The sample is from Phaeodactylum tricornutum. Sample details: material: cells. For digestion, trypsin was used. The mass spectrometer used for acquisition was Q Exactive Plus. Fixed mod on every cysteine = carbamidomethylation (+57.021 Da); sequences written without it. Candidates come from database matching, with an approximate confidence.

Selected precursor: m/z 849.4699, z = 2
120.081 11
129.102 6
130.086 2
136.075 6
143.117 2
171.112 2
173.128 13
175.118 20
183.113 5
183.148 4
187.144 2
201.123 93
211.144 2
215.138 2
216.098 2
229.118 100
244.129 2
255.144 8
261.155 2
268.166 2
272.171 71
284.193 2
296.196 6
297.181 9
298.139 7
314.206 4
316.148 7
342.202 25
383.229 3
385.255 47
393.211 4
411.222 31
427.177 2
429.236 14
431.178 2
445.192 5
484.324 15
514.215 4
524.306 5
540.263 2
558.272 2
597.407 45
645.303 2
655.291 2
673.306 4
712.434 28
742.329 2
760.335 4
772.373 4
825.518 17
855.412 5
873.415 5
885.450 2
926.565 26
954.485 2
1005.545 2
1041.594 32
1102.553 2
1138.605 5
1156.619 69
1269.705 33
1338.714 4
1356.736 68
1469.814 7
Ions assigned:
| m/z | ion |
|---|---|
| 229.118 | b2 |
| 201.123 | a2 |
| 272.171 | y2 |
| 1156.619 | y10 |
| 1356.736 | y12 |
| 385.255 | y3 |
| 597.407 | y5 |
| 1269.705 | y11 |
| 1041.594 | y9 |
| 411.222 | b4-H2O |
| 712.434 | y6 |
| 926.565 | y8 |
| 342.202 | b3 |
| 175.118 | y1 |
| 825.518 | y7 |
| 484.324 | y4 |
| 429.236 | b4 |
| 255.144 | y2-NH3 |
| 316.148 | int(SLD) |
| 1469.814 | y13 |
| 298.139 | int(SLD-H2O) |
| 524.306 | b5-H2O |
| 855.412 | b8-H2O |
| 873.415 | b8 |
| 445.192 | int(LDDT) |
| 1138.605 | y10-H2O |
| 1338.714 | y12-H2O |
| 772.373 | b7 |
| 183.148 | int(IP-CO) |
| 314.206 | a3 |
| 431.178 | int(SLDD) |
| 215.138 | int(TI) |
| 187.144 | int(TI-CO) |
| 211.144 | int(IP) |
Ranked matches:
  DLLSLDDTIDLVIPR [confident]
Mods: none | Elemental formula: C75H128N18O26 | Calculated monoisotopic mass: 1696.9247 Da | Mass error: +0.3 ppm | Explained intensity: 88% | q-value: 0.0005 | Protein: Delta-1-pyrroline-5-carboxylate synthase (P5CS, B7GBH2) | Protein positions: 500-514 | Taxon: Phaeodactylum tricornutum | Cleavage: one end was not made by the enzyme | Stretches of unproven order: D1-L2